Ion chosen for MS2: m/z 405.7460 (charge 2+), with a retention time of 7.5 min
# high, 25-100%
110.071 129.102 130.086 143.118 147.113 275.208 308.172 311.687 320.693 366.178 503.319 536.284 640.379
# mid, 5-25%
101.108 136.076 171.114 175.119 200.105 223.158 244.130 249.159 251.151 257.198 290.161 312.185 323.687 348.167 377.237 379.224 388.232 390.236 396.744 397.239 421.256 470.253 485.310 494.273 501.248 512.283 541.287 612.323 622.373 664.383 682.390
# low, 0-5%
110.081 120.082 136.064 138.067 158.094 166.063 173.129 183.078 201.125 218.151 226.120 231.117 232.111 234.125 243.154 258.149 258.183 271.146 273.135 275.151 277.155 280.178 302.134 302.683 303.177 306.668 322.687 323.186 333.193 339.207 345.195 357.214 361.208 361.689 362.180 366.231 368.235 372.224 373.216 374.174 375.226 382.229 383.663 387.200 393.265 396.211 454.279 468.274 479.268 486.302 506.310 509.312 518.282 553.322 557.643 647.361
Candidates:
1) GLHLDKK 65%
2) GIHLDKK 30%
The I/L forms fit the peaks equally well.
Neutral mass: 809.477 Da
Fragment matches (best match): y5++ (320.693), y1-H2O+ (129.102), b5+ (536.284), b3+ (308.172), y2+ (275.208), immonium H (110.071), a2+ (143.118), y1+ (147.113), y5+ (640.379), int HLD (366.178), y4+ (503.319), y1-NH3+ (130.086), y5-H2O++ (311.687), b3-H2O+ (290.161), int LH (251.151), precursor-H2O++ (396.744), int HLDK (494.273), b4+ (421.256), y3+ (390.236), b6+ (664.383), y2-H2O+ (257.198), b6-H2O++ (323.687), y4-H2O+ (485.310), y6++ (377.237), y5-H2O+ (622.373), immonium K (101.108), b2+ (171.114), int LH-CO (223.158), int DK (244.130), y2-NH3+ (258.183), y3-H2O+ (372.224), int LDK (357.214), a3+ (280.178)

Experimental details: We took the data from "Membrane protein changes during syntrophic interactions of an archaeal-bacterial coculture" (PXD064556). The study covers Nitratidesulfovibrio vulgaris str. Hildenborough and Methanococcus maripaludis S2. Enzymatic digestion was performed using trypsin. Peptides were fragmented with HCD and the spectra were recorded on Orbitrap Exploris 480.